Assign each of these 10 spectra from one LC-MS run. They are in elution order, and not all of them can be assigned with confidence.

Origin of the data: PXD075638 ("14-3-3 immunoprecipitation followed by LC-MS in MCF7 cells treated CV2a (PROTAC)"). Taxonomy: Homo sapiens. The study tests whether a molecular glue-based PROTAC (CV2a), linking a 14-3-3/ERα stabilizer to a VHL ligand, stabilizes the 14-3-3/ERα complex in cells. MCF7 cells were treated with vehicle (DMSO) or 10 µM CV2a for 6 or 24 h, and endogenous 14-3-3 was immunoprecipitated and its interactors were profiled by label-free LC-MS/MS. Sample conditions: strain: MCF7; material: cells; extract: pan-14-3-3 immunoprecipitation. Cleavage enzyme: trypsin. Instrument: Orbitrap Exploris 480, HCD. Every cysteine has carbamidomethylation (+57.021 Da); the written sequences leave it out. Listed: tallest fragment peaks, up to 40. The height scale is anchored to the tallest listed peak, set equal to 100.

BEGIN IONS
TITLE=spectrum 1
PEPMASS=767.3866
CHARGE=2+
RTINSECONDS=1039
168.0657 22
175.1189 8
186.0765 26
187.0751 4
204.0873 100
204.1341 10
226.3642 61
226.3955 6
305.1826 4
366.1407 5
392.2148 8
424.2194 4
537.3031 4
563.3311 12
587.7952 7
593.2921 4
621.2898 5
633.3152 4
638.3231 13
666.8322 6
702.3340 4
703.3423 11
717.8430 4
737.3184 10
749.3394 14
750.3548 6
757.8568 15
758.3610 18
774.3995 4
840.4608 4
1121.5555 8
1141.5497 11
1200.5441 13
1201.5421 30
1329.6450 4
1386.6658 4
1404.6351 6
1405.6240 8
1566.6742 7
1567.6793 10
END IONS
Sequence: LREAAEGLGEDSTGK selected as M+1 - moderate
Observed mass: 1532.759 Da (M+1 peak)
Explained peaks: y2 = 204.1341; y3 = 305.1826; y4 = 392.2148; prec-NH3++ = 758.3610; b8 = 840.4608; b11 = 1141.5497; b13 = 1329.6450; b14 = 1386.6658

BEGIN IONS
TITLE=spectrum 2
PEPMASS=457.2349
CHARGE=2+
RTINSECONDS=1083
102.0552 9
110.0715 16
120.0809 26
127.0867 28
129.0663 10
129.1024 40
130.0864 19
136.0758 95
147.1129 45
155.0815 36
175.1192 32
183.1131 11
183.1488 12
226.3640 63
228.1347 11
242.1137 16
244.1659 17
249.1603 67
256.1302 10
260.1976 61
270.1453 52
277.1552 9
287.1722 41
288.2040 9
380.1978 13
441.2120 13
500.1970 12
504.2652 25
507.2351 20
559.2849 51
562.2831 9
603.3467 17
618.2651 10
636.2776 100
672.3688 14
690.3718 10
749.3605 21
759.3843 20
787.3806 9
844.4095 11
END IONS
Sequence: GPSS[-18.0106]VEDIK - moderate; GPS[-18.0106]SVEDIK - very low
The site of the modification is ambiguous.
Observed mass: 912.455 Da
Explained peaks under the best match: imm. E = 102.0552; a2 = 127.0867; y1-H2O = 129.1024; y1-NH3 = 130.0864; y1 = 147.1129; b2 = 155.0815; b3 = 242.1137; SS[-18.0106]V internal = 256.1302; y2 = 260.1976; y7++ = 380.1978; y4 = 504.2652; y7 = 759.3843

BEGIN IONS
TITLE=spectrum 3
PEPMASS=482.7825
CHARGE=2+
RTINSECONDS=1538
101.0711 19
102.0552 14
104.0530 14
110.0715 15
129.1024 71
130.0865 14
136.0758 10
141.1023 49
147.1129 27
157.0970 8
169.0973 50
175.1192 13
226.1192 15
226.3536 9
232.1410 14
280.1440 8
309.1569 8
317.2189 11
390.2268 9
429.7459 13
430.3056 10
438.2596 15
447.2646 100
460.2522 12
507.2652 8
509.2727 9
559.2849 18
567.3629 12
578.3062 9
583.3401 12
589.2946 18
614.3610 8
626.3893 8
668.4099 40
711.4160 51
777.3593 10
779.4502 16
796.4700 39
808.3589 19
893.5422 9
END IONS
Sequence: APQTHLGLK - very high
PTMs: none
Molecular formula: C43H73N13O12
Calculated mass: 963.5502 Da
Mass error: +0.3 ppm
Observed mass: 963.550 Da
Explained peaks: imm. Q = 101.0711; imm. H = 110.0715; y1-H2O = 129.1024; y1-NH3 = 130.0865; a2 = 141.1023; y1 = 147.1129; b2 = 169.0973; PQ internal = 226.1192; y3 = 317.2189; y7-NH3++ = 390.2268; y4 = 430.3056; y8-H2O++ = 438.2596; y8++ = 447.2646; y5 = 567.3629; y6 = 668.4099; y7 = 796.4700

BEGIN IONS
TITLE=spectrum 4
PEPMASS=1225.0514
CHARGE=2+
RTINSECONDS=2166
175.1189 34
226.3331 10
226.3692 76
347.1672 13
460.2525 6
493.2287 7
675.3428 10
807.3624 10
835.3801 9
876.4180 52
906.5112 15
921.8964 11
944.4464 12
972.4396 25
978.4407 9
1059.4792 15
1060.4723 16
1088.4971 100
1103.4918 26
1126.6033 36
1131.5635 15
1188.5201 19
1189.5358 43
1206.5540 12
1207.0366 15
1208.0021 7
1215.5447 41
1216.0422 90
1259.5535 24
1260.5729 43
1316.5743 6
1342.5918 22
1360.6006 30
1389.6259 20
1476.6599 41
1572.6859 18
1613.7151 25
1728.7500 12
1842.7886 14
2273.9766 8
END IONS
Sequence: IESYLNDHSEATPDSNGSALGDR selected as M+1 - very high
PTMs: none
Molecular formula: C100H154N30O42
Calculated mass: 2447.0837 Da
Observed mass: 2448.088 Da (M+1 peak)
Explained peaks: y1 = 175.1189; y3 = 347.1672; y4 = 460.2525; b4 = 493.2287; y7 = 675.3428; y16++ = 807.3624; b7 = 835.3801; y9 = 876.4180; y18++ = 921.8964; a8 = 944.4464; b8 = 972.4396; y19++ = 978.4407; b9 = 1059.4792; y11 = 1088.4971; y21++ = 1103.4918; b10 = 1188.5201; y12 = 1189.5358; prec-H2O++ = 1215.5447; prec-NH3++ = 1216.0422; b11 = 1259.5535; y13 = 1260.5729; b12-H2O = 1342.5918; b12 = 1360.6006; y14 = 1389.6259; y15 = 1476.6599; b14 = 1572.6859; y16 = 1613.7151; y17 = 1728.7500; y18 = 1842.7886; b22 = 2273.9766

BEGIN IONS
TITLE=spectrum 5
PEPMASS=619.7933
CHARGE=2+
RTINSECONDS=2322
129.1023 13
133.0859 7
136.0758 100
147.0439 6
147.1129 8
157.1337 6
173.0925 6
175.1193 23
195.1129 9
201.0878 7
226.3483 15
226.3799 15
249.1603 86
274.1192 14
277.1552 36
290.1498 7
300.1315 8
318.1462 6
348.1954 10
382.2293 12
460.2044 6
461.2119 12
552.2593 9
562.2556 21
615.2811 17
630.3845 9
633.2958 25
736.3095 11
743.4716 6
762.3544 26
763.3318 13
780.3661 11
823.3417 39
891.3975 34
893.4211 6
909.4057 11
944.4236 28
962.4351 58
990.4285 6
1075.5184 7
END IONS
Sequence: YLAE[-18.0106]FATGNDR - moderate; YLAEFAT[-18.0106]GNDR - very low
The site of the modification is ambiguous.
Observed mass: 1237.572 Da
Explained peaks under the best match: imm. Y = 136.0758; AT internal = 173.0925; y1 = 175.1193; a2 = 249.1603; b2 = 277.1552; y2 = 290.1498; b3 = 348.1954; y4 = 461.2119; y5 = 562.2556; y6-H2O = 615.2811; y6 = 633.2958; y7-H2O = 762.3544; y7-NH3 = 763.3318; y7 = 780.3661; y8 = 891.3975; y9-H2O = 944.4236; y9 = 962.4351; y10 = 1075.5184

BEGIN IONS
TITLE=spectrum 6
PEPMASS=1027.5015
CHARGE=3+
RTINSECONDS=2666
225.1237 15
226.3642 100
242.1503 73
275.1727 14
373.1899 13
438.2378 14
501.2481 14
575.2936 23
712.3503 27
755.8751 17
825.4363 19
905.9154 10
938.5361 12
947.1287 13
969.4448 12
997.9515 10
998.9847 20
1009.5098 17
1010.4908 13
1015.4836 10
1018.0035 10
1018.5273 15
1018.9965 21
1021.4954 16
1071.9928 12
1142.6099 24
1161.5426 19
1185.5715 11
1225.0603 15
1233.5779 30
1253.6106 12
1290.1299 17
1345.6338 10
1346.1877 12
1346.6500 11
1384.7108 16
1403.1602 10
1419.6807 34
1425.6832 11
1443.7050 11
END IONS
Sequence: LQMQIGSHEHFNSWNQGFIIHHYAGK selected as M+1 - very high
PTMs: none
Molecular formula: C140H199N41O37S
Calculated mass: 3078.4671 Da
Observed mass: 3079.483 Da (M+1 peak)
Explained peaks: b2-NH3 = 225.1237; b2 = 242.1503; y3 = 275.1727; b3 = 373.1899; y4 = 438.2378; b4 = 501.2481; y5 = 575.2936; y6 = 712.3503; y7 = 825.4363; b16++ = 969.4448; b17++ = 997.9515; prec-NH3+++ = 1021.4954; y10 = 1142.6099; b10 = 1161.5426; y21-NH3++ = 1225.0603; y21++ = 1233.5779; y22++ = 1290.1299; y23-NH3++ = 1345.6338; y12 = 1384.7108; b23++ = 1403.1602; y24++ = 1419.6807

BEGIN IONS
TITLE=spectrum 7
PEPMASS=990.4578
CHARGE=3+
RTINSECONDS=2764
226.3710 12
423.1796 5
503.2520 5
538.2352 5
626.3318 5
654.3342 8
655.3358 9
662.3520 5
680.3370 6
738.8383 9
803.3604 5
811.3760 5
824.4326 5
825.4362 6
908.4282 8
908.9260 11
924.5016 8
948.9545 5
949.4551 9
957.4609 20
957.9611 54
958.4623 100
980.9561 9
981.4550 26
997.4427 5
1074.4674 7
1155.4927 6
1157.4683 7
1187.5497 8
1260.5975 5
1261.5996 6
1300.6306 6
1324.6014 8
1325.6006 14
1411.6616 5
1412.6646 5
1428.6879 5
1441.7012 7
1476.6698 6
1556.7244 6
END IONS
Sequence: none found
Observed mass: 2968.352 Da

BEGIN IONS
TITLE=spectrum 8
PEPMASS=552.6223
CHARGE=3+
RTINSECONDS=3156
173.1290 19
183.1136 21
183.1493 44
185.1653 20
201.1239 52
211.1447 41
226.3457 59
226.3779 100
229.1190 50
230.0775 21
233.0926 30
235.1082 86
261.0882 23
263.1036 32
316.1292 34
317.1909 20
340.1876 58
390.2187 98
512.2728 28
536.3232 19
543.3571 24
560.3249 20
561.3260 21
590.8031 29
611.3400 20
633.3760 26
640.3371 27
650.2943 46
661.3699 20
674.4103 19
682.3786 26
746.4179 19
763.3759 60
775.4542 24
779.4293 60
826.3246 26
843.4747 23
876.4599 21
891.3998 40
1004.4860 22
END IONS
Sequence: DFLVSISDRYPTNK selected as M+1 - low
Observed mass: 1654.845 Da (M+1 peak)
Explained peaks: a2 = 235.1082; b2 = 263.1036; y10++ = 590.8031; y11++ = 640.3371

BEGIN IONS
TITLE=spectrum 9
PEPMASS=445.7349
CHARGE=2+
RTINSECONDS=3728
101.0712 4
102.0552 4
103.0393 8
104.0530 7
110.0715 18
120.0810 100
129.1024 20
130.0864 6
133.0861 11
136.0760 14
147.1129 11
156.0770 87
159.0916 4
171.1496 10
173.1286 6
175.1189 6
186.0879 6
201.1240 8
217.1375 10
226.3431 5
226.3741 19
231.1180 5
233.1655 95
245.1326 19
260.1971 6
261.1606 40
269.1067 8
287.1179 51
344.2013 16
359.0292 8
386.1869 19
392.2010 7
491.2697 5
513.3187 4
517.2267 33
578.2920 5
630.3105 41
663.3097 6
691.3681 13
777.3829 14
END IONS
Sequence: LFIMVMH - very high
PTMs: none
Molecular formula: C42H67N9O8S2
Calculated mass: 889.4554 Da
Mass error: -0.2 ppm
Observed mass: 889.455 Da
Explained peaks: imm. M = 104.0530; imm. H = 110.0715; imm. F = 120.0810; y1 = 156.0770; IM-CO internal = 217.1375; MV internal = 231.1180; a2 = 233.1655; IM internal = 245.1326; b2 = 261.1606; y2-H2O = 269.1067; y2 = 287.1179; IMV internal = 344.2013; y3 = 386.1869; FIM internal = 392.2010; FIMV internal = 491.2697; y4 = 517.2267; y5 = 630.3105; y6 = 777.3829

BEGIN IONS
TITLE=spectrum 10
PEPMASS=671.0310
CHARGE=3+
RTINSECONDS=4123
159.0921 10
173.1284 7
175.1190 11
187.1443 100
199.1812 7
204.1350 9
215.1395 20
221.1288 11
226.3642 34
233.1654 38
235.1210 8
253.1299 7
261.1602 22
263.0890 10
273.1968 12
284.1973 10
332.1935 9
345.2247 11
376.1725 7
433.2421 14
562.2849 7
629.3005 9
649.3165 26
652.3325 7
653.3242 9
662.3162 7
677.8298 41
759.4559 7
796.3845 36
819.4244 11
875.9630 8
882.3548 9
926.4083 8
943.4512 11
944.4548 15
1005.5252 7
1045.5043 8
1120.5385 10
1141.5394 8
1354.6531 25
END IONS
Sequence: IFIGLIPHDQGNFVN[+0.9840]GIR - moderate; IFIGLIPHDQGN[+0.9840]FVNGIR - very low
The site of the modification is ambiguous.
Observed mass: 2010.071 Da
Explained peaks under the best match: y1 = 175.1190; a2 = 233.1654; b2 = 261.1602; IGL internal = 284.1973; y3 = 345.2247; y11++ = 629.3005; y12++ = 677.8298; y15++ = 819.4244; y16++ = 875.9630; y10 = 1120.5385; y12 = 1354.6531